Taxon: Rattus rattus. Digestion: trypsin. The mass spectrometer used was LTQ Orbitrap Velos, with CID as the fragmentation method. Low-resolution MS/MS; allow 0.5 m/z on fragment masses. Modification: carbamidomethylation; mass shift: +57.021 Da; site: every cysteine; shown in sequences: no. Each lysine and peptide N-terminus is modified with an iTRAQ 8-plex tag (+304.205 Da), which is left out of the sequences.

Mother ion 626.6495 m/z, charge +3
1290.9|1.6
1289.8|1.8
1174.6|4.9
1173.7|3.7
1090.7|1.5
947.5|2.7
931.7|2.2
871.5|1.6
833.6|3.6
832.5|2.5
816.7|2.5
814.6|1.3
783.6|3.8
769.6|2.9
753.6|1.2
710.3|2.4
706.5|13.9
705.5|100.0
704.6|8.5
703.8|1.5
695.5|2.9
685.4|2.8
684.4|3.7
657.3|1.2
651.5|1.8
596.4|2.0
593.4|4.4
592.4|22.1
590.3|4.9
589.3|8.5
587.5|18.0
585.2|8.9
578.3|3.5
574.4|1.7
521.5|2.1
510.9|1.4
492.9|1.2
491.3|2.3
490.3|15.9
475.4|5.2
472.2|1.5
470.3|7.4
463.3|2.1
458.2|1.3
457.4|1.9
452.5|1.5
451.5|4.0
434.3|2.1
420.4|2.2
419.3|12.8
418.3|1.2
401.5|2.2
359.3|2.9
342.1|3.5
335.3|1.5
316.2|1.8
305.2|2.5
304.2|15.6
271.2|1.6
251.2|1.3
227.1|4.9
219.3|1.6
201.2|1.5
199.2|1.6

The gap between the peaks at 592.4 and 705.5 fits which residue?
A residue mass of 113.1, that of leucine or isoleucine (L/I), matches the observed gap of 113.1.

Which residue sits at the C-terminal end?
Arginine, written R.

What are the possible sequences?
TSVLPEDQDVADER (prob. 99%)

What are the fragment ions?
* 304.2 = y2
* 419.3 = y3
* 420.4 = y3 13C
* 475.4 = b2-18
* 490.3 = y4
* 491.3 = y4 13C
* 578.3 = y10-18(2+)
* 587.5 = y10(2+)
* 589.3 = y5
* 592.4 = b3
* 593.4 = b3 13C
* 684.4 = y12-18(2+)
* 704.6 = y6
* 705.5 = b4
* 706.5 = b4 13C
* 832.5 = y7
* 931.7 = b6
* 947.5 = y8
* 1173.7 = y10
* 1174.6 = b8
* 1289.8 = b9
* 1290.9 = b9 13C

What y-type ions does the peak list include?
y2, y3, y4, y5, y6, y7, y8 and y10.

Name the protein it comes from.
Phospholipid-transporting ATPase ABCA3 (Abca3, A0A0G2K1Q8, Rattus norvegicus), residues 1352 to 1365.